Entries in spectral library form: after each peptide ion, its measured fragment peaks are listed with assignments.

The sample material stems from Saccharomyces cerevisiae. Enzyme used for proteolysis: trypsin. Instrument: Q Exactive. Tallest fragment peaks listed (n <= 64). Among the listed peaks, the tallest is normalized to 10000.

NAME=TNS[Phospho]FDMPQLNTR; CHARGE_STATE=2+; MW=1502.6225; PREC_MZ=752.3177
# Mass  int  assignment
728.401  10000  y(6)
859.440  2781  y(7)
974.468  2367  y(8)
973.387  1488
1086.464  1429
285.118  1392  b(3)-H3PO4
1190.555  1371  y(10)-H3PO4
216.096  1257  b(2)
332.123  1118
928.329  1009
120.080  988  F immonium
530.184  963
390.207  880  y(3)
1041.412  827
306.142  822
503.290  815  y(4)
1121.538  796  y(9)
902.345  757
631.353  748  y(5)
645.189  728  b(5)
129.102  714
547.213  679  b(5)-H3PO4
678.248  651  b(6)-H3PO4
373.222  648
288.132  648
205.096  574
711.377  568  y(6)-NH3
175.118  525  y(1)
199.070  479  b(2)-NH3
660.239  461
512.177  451
740.368  439
187.143  428
595.780  425  y(10)-H3PO4 2+
401.215  423
129.065  413
199.180  408
276.165  381  y(2)
215.138  262
387.164  258
169.133  256
204.133  242
1122.528  238
136.075  228
857.287  224
268.090  223
415.158  221
432.184  220  b(4)-H3PO4
446.161  216
319.160  213
254.149  211
419.224  206
628.155  206  b(5)-NH3
602.250  203
404.189  202
716.367  197
104.053  192  M immonium
226.117  185  int PQ
501.202  185
364.703  184  y(6) 2+
110.071  178
227.175  170
529.200  169
815.310  164
Estimated confidence: 0.99